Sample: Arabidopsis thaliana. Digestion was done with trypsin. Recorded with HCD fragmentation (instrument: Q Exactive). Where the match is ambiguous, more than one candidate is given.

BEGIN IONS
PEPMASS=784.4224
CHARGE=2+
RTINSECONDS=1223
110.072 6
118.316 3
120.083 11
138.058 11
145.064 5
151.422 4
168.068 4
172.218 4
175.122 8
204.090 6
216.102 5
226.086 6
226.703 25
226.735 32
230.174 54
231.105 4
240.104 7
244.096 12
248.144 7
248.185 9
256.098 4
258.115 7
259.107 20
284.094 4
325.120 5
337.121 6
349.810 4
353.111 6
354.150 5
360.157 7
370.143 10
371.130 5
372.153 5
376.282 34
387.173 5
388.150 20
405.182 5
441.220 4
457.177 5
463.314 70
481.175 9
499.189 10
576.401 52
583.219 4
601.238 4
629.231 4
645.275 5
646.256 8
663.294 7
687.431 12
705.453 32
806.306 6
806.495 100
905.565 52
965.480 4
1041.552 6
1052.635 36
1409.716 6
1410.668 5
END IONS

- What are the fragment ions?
  y1 at 376.28, y2 at 463.31, y3 at 576.40, y5 at 806.50, y6 at 905.57, y7 at 1052.64, b2 at 145.06, b3 at 259.11, b4 at 388.15, y4-H2O at 687.43, b4-H2O at 370.14, b4-NH3 at 371.13, b5-NH3 at 499.19, b6-H2O at 645.28, b6-NH3 at 646.26, a4 at 360.16, int(NE-CO) at 216.10, int(NE-H2O) at 226.09, int(TE) at 231.11, int(EQ-H2O) at 240.10, int(NE) at 244.10, int(EQ) at 258.12, int(NEQ-H2O) at 354.15, int(NEQ) at 372.15, int(EQF-H2O) at 387.17, int(EQF) at 405.18, imm F at 120.08, whole tag at 230.17

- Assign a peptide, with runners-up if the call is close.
  #1 SGNEQFVTELSK[TMT6plex] - near certain, 99%